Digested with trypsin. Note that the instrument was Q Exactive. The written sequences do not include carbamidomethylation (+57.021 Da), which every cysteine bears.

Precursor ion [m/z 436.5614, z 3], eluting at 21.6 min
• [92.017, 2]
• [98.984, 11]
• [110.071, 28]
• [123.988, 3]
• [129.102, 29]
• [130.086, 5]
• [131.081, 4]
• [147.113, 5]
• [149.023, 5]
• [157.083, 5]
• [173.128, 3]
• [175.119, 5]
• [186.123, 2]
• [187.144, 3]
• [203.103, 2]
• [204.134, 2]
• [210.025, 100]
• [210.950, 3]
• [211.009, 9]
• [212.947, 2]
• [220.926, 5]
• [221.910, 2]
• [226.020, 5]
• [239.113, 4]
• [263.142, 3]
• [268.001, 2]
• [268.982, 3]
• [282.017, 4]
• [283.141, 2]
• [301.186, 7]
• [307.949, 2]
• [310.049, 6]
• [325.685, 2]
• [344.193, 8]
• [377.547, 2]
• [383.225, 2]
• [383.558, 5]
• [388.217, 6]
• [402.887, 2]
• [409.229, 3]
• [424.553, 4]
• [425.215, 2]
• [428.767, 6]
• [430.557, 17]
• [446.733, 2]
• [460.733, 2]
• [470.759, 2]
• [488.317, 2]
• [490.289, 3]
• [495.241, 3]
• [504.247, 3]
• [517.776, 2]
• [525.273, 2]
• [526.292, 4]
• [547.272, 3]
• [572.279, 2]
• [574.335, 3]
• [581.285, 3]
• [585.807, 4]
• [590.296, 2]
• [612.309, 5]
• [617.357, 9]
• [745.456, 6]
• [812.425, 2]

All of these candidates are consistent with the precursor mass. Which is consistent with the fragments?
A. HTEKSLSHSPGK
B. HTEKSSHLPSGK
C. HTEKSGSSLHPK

A, sequence HTEKSLSHSPGK. Counting the matched b and y ions gives 14 for A, 9 for B and 6 for C.

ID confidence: high, 99%
Ions assigned:
147.11,y1
204.13,y2
301.19,y3
388.22,y4
525.27,y5
263.14,y5(2+)
612.31,y6
812.43,y8
470.76,y9(2+)
585.81,y11(2+)
239.11,b2
460.73,b8(2+)
504.25,b9(2+)
581.29,b11(2+)
129.10,y1-H2O
130.09,y1-NH3
186.12,y2-H2O
283.14,b5-H2O(2+)
495.24,b9-H2O(2+)
572.28,b11-H2O(2+)
430.56,prec-H2O(3+)
425.22,internal SLSH
110.07,immonium H